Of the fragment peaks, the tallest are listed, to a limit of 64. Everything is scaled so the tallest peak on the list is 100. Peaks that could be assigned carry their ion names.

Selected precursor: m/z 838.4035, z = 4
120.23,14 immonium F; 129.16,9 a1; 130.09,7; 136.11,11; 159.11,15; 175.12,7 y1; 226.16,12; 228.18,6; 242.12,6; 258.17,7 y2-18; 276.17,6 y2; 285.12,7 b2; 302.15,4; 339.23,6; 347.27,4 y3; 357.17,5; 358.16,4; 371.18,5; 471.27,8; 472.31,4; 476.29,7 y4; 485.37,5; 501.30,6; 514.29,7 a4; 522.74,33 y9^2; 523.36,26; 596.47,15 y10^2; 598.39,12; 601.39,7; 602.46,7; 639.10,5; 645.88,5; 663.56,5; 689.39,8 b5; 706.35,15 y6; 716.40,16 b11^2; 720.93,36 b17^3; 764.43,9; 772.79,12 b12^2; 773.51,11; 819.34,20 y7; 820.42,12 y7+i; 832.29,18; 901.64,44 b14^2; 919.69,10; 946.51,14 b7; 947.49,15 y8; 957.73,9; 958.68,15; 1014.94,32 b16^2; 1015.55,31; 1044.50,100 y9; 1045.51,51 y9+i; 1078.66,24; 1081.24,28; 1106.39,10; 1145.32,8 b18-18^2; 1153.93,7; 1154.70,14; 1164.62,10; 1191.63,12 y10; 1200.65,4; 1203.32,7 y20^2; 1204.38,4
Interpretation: RQQEFEQKEEVLQELNMFPQLDDEATR, 0.99
PTMs: none; Formula: C143H224N40O51S; Theoretical neutral mass: 3349.5885 Da; Precursor error: -1.1 ppm; Bond coverage: 16 of 26; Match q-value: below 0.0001; Precursor neutral mass: 3349.585 Da; Order not shown by the fragments: R1-Q2, Q3-F5, E6-Q7, K8-V11, Q13-E14, L15-N16

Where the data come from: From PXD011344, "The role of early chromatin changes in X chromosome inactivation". Material from Mus musculus was analysed. Proteins were digested with trypsin. MS2 spectra: HCD, acquired on Orbitrap Fusion. MS2 resolution: low (0.5 m/z tolerance).